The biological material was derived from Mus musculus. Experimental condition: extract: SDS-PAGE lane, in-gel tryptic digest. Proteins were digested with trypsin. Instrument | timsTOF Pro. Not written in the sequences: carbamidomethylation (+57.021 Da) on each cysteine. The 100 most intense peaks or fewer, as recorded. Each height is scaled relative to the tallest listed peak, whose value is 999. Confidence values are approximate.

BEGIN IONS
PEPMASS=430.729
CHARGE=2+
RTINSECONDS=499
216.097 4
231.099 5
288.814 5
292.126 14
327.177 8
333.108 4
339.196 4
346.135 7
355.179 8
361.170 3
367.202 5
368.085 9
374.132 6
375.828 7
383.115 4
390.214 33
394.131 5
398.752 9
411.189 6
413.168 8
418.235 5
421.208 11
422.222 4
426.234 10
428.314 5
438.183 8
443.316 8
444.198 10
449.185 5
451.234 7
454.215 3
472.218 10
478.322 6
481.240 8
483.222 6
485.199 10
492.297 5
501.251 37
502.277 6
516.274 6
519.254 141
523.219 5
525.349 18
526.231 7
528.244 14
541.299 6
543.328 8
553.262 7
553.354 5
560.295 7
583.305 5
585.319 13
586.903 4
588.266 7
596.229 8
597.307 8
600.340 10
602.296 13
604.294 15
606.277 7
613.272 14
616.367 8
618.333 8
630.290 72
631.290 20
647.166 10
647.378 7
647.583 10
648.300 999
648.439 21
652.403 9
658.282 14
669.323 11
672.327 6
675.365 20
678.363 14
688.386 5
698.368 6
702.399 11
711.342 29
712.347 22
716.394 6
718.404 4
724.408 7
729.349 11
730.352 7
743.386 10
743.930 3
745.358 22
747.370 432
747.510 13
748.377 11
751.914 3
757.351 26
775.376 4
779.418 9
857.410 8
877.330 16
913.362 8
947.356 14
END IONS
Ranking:
1) LVEENTR | 0.98
Calculated mass: 859.4399 Da
Matched intensity: 69%
Backbone bonds with an ion: 4 of 6
Observed mass: 859.443 Da
Order not fixed by the main ion series: N5-R7
Labelled peaks: 216.097: int NT, 390.214: y3, 422.222: p-NH3++, 501.251: y4-H2O, 519.254: y4, 630.290: y5-H2O, 631.290: y5-H2O isotope, 648.300: y5, 729.349: y6-H2O, 730.352: y6-H2O isotope, 747.370: y6, 748.377: y6 isotope